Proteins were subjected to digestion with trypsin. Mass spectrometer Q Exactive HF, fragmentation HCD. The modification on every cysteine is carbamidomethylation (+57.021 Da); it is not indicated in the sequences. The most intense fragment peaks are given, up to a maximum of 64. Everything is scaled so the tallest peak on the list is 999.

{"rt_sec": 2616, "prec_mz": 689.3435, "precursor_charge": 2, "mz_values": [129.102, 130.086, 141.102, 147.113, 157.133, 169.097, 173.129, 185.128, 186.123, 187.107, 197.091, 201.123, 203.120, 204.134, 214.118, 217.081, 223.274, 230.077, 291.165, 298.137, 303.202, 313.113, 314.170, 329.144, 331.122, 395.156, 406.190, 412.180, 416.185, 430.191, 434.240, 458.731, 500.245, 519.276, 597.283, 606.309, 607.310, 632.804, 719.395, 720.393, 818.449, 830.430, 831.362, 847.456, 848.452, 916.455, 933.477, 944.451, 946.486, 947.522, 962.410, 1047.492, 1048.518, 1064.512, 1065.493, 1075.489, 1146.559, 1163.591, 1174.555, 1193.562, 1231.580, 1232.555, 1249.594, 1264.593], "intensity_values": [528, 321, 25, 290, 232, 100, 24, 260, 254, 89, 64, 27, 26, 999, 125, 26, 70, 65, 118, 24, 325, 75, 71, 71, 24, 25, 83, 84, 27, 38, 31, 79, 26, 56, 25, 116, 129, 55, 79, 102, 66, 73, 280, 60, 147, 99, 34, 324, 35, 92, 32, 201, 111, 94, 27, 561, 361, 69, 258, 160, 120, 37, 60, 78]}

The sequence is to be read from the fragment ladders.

Neutral precursor mass: 1376.672 Da, from m/z 689.3435 at charge 2+.

With water plus a proton (19.018) as the starting point, the y ladder from the C-terminus reads:
y1 147.113: +128.095 = K
y2 204.134: +57.021 = G
y3 303.202: +99.068 = V
y4 434.240: +131.038 = M
y ion 818.449: +384.209 = a gap that this step does not resolve
y ion 933.477: +115.028 = D
y ion 1064.512: +131.035 = M
y ion 1193.562: +129.050 = E
y ion 1264.593: +71.031 = A
Mass difference, last y ion to MH+: 113.09 = L/I

From the N-terminus, the b series, with one proton (1.007) as its origin:
b2 185.128: +184.121 = a gap that may be A + L/I (this step gives no order)
b3 314.170: +129.042 = E
b ion 831.362: +517.192 = a gap that this step does not resolve
b ion 944.451: +113.089 = L/I
b ion 1075.489: +131.038 = M
b ion 1174.555: +99.066 = V
b ion 1231.580: +57.025 = G
What remains between the final b ion and the whole peptide (MH+, less water)? 128.09 = K

Across the two ladders, b 831.362 to the complement of y 818.449: 271.12 = a gap that may be D + R (this step gives no order)

So far the sequence reads LAEMD[271.12 Da]LMVGK, with masses in place of the unread parts. Mass does not tell L from I, so L stands for either.

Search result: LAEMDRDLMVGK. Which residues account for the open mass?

271.12 Da is RD, whose residues add up to 271.128.
The whole peptide comes to 1376.679 Da, against 1376.672 measured.

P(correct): 99%
Labelled peaks: 147.113 is y1, 204.134 is y2, 303.202 is y3, 434.240 is y4, 818.449 is y7, 933.477 is y8, 1064.512 is y9, 1193.562 is y10, 597.283 is y10^2, 1264.593 is y11, 632.804 is y11^2, 185.128 is b2, 314.170 is b3, 831.362 is b7, 416.185 is b7^2, 944.451 is b8, 1075.489 is b9, 1174.555 is b10, 1231.580 is b11, 129.102 is y1-18, 130.086 is y1-17, 186.123 is y2-18, 187.107 is y2-17, 916.455 is y8-17, 458.731 is y8-17^2, 1047.492 is y9-17, 157.133 is a2, 1146.559 is a10, 500.245 is int(DRDL)
Another precursor seems to contribute: VNDTVQISLDSGK, 2+, precursor 688.35. Ions: 214.118 is b2, 291.165 is y3, 329.144 is b3, 406.190 is y4, 430.191 is b4, 519.276 is y5, 606.309 is y6, 719.395 is y7